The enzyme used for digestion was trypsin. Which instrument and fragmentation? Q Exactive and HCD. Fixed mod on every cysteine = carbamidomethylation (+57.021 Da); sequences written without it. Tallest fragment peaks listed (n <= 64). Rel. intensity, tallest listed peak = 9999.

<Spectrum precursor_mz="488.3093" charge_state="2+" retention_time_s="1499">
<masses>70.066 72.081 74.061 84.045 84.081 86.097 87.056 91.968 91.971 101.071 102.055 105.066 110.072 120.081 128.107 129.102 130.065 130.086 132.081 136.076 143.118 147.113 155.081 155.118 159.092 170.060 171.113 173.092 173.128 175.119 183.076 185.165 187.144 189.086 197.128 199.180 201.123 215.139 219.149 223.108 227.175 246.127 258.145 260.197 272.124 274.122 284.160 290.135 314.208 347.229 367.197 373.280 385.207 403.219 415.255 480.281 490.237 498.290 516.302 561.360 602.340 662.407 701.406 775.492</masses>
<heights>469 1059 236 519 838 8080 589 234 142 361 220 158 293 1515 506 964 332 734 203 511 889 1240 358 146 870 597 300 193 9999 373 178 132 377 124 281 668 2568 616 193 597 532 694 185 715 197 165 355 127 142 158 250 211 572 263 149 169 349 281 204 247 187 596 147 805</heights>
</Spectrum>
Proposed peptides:
- SILTSTILK (very strong)
Modified residues: none; Theoretical neutral mass: 974.6012 Da; Explained intensity: 66%; Precursor neutral mass: 974.604 Da
Peak assignments: imm T 74.061; imm K-NH3 84.081; imm L/I 86.097; y1-H2O 129.102; y1-NH3 130.086; y1 147.113; a2 173.128; int(LT-CO) 187.144; int(TS) 189.086; int(LT-H2O) 197.128; int(IL-CO) 199.180; b2 201.123; int(LT) 215.139; int(IL) 227.175; y2 260.197; int(TST-H2O) 272.124; int(TST) 290.135; b3 314.208; y3 373.280; int(LTST) 403.219; b4 415.255; y5 561.360; y6 662.407; y7 775.492